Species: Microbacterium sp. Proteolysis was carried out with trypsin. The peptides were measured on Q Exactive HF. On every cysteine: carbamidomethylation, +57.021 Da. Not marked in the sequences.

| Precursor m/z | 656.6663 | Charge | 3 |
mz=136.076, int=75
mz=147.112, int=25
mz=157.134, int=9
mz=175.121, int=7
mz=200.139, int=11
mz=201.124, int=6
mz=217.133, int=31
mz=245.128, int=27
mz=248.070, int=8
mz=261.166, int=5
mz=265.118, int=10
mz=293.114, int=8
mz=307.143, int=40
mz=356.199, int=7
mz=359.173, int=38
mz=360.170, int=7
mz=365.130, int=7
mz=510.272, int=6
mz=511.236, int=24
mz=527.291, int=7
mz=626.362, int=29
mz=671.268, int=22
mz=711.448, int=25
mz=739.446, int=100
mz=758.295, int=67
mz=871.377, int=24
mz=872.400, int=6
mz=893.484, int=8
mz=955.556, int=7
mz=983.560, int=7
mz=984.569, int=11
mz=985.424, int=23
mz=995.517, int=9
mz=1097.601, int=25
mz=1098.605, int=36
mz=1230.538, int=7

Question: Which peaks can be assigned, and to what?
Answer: y1 = 147.112; y2 = 307.143; y4 = 511.236; y5 = 671.268; y6 = 758.295; y7 = 871.377; y8 = 985.424; b5 = 527.291; b6 = 626.362; b7 = 739.446; b9 = 983.560; b10 = 1097.601; b5-NH3 = 510.272; a7 = 711.448; internal IS = 201.124; internal PF-CO = 217.133; internal PF = 245.128; internal SC = 248.070; internal PFN = 359.173; internal CGF = 365.130

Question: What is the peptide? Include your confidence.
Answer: VGDRVVLPFNISCGFCK
Reliability: 0.99